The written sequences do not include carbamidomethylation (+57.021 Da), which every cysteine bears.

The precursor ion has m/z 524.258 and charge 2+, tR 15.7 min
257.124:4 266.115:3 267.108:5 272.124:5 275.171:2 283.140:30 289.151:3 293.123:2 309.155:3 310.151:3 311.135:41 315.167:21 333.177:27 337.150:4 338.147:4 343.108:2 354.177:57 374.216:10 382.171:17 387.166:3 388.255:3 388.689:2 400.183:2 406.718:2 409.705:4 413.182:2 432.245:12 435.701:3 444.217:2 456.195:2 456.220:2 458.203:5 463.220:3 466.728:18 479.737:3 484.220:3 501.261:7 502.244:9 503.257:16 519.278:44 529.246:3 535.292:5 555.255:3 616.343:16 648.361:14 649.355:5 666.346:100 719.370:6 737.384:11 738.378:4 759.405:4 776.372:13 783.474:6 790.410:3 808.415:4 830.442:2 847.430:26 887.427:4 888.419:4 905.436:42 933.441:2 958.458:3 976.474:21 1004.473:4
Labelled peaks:
333.18,y3
432.25,y4
519.28,y5
666.35,y6
737.38,y7
808.42,y8
905.44,y9
976.47,y10
311.14,b4
382.17,b5
529.25,b6
315.17,y3-H2O
719.37,y7-H2O
790.41,y8-H2O
887.43,y9-H2O
444.22,y9-H2O 2+
958.46,y10-H2O
479.74,y10-H2O 2+
293.12,b4-H2O
283.14,a4
354.18,a5
387.17,internal N[Ammonia-loss]AAF
463.22,internal FSVE
Peptide matches: {"AAN[Ammonia-loss]AAFSVEGK": "75%"}

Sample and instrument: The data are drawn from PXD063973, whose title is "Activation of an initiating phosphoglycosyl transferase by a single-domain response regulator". The sample was obtained from Myxococcus xanthus DK 1622. The digesting enzyme was trypsin. Acquisition: HCD on Orbitrap Exploris 480.